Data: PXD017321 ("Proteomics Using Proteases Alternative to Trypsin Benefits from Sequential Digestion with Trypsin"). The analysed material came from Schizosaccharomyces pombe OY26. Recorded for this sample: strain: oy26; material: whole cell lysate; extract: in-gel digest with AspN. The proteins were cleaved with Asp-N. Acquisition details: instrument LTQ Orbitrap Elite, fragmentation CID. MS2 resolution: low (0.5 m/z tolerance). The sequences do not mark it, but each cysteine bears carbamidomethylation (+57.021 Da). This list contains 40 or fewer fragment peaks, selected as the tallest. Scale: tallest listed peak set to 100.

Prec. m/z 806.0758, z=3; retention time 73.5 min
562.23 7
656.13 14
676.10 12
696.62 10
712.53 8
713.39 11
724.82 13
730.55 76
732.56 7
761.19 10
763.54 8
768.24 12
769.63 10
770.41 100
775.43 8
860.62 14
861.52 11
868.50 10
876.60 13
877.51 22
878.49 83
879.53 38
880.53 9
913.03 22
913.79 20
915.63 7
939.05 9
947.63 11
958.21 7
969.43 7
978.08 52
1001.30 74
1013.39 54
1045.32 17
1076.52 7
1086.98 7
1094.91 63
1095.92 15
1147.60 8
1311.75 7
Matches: {"DIYAEAYAKIREDPSFQKSGK": "fairly high, 90%"}
Modifications: none
Chemical formula: C108H166N28O35
Mass error: -0.6 ppm
Intensity explained: 36%
Bonds covered: 8 of 20
Order not fixed by the main ion series: D1-I2, A4-E5, Y7-K9, I10-R11, P14-K21
What each peak is:
y8	878.49
y19(2+)	1094.91
y18(2+)	1013.39
y8 M+1	879.53
y15(2+)	877.51
y16(2+)	913.03
y15-H2O(2+)	868.50
y12(2+)	696.62
y7-H2O	763.54
b12(2+)	712.53
y10(2+)	562.23